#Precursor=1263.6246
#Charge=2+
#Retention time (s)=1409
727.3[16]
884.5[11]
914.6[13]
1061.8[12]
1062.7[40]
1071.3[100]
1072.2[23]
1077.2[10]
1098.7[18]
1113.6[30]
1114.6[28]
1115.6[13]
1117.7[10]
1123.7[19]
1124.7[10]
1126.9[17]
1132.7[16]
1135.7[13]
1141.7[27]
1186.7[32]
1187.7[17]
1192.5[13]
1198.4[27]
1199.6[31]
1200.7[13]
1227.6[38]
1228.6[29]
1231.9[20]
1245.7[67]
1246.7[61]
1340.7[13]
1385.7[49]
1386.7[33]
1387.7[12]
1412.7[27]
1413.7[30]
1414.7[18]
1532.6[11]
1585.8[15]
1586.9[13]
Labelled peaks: 1385.7: y15, 1386.7: y15 M+1, 1186.7: y12, 1113.6: a10, 1141.7: b10, 1123.7: b10-H2O, 1187.7: y12 M+1, 1585.8: y17, 1340.7: b13, 1586.9: y17 M+1, 914.6: y9, 1077.2: b21^2
Possible identities:
* NQN[Deamidated]LLTQQSIGAAGSQKEGPEGANL (confidence 0.45)
* N[Deamidated]QNLLTQQSIGAAGSQKEGPEGANL (confidence 0.15)
* NQNLLTQQ[Deamidated]SIGAAGSQKEGPEGANL (confidence 0.10)
* NQNLLTQ[Deamidated]QSIGAAGSQKEGPEGANL (confidence 0.10)
* anything else (confidence 0.20)
The fragments leave the site open.
Neutral mass: 2525.235 Da

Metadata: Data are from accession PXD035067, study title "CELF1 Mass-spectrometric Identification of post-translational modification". The sample analysed here came from Homo sapiens. The sample: strain: MCF-10A; material: cells, GFP-CELF1 immunoprecipitate gel band; genotype: overexpression of GFP-tagged wild-type CELF1; extract: chymotrypsin digest. Peptides were produced with chymotrypsin as the protease. The fragmentation method was CID, and the measurements were made on Orbitrap Fusion Lumos. The fragment scans are low resolution (about ±0.5 m/z).